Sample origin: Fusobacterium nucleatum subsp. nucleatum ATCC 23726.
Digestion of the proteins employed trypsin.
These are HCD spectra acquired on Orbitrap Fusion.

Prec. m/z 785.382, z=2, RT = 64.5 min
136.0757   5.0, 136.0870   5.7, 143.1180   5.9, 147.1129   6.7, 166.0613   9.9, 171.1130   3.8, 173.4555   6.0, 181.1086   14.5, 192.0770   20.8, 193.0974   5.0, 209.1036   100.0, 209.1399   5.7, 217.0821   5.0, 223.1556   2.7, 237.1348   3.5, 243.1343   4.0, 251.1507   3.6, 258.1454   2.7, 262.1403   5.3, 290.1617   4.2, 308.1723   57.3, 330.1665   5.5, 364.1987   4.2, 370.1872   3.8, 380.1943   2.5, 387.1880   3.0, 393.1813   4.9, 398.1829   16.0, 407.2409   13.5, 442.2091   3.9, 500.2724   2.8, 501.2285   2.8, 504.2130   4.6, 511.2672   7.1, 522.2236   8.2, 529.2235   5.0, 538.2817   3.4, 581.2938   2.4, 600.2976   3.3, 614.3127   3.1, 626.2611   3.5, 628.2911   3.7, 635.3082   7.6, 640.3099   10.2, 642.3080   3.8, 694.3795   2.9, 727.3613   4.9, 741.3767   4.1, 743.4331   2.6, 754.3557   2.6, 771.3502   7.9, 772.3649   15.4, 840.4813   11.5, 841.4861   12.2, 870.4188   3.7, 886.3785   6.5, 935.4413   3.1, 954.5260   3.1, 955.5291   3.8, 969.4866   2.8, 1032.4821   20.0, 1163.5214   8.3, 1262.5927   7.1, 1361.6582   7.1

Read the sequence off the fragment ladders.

The precursor has m/z 785.382 and charge 2+, which gives a neutral mass of 1568.749 Da.

The y series is read from the C-terminus and starts from water plus a proton (19.018):
y1 147.1129: +128.0951 = K
y2 262.1403: +115.0274 = D
y3 393.1813: +131.0410 = M
y4 522.2236: +129.0423 = E
y5 635.3082: +113.0846 = L/I
y6 772.3649: +137.0567 = H
y8 1032.4821: +260.1172 = possibly L/I + M(+15.99), or P + Y (order not shown)
y9 1163.5214: +131.0393 = M
y10 1262.5927: +99.0713 = V
y11 1361.6582: +99.0655 = V
From: last y ion; to: whole peptide (MH+); difference: 208.10 = possibly A + H (order not shown)

Here is the b series, read from the N-terminus and starting from a proton (1.007):
b2 209.1036: +208.0963 = possibly A + H (order not shown)
b3 308.1723: +99.0687 = V
b4 407.2409: +99.0686 = V
b5 538.2817: +131.0408 = M

Putting the steps together: [gap 208.0963]VVM[gap 260.1172]HLEMDK. This is not a full sequence. L = Leu or Ile.

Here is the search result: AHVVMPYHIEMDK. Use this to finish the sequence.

208.0963: AH, 208.096 by calculation
260.1172: PY, 260.116 by calculation
Whole peptide: calculated 1568.748 Da, measured 1568.749.

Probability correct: 99%
Peak annotations:
- b2, 209.1036
- b3, 308.1723
- y8, 1032.4821
- internal PYH, 398.1829
- y6, 772.3649
- a2, 181.1086
- b4, 407.2409
- internal PYHIE, 640.3099
- y9, 1163.5214
- y4, 522.2236
- internal PYHIEM, 771.3502
- y5, 635.3082
- y10, 1262.5927
- internal PYHI, 511.2672
- y11, 1361.6582
- y1, 147.1129
- internal HV-CO, 209.1399
- y2, 262.1403
- imm(Y), 136.0757
- internal MPYH, 529.2235
- y3, 393.1813
- y4-H2O, 504.2130
- b3-H2O, 290.1617
- internal IE, 243.1343
- internal HI, 251.1507
- internal HV, 237.1348
- b5, 538.2817
- internal HI-CO, 223.1556
- y6-H2O, 754.3557
- internal HIE, 380.1943
Looks chimeric with: AVSELINPPKEELK, charge 2, m/z 783.94; its peaks: b2 171.1130, b3 258.1454, b4 387.1880, b5 500.2724, y6 743.4331, y7 840.4813, y8 954.5260